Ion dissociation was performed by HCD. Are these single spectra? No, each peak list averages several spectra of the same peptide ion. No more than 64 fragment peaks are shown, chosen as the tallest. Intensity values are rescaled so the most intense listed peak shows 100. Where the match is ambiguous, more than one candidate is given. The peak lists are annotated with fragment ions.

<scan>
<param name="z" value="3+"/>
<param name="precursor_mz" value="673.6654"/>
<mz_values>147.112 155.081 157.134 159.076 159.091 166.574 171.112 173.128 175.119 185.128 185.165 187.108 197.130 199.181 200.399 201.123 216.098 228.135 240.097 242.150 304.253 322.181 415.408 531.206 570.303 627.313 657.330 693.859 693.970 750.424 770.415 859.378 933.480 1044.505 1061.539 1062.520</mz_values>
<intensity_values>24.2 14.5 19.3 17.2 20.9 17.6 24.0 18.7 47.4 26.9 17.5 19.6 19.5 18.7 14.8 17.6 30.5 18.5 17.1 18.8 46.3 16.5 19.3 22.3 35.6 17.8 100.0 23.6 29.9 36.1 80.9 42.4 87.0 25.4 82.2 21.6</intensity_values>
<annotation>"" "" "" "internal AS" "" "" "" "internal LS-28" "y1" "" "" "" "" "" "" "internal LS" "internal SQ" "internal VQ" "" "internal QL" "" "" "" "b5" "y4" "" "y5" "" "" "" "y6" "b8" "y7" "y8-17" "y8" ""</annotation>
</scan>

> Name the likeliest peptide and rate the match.
DSEQASQLVQYLSTFFR
How sure: secure, 99%
Next best: -

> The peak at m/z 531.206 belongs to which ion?
m/z 531.206 corresponds to b5, i.e. the first 5 residues (DSEQA), charge 1+.

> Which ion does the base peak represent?
The peak at m/z 657.330 is y5: the last 5 residues (STFFR), charge 1+.

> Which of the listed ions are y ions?
y1, y4, y5, y6, y7 and y8.

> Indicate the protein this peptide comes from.
Sensor histidine kinase BtsS (btsS, P0AD14), residues 398 to 414.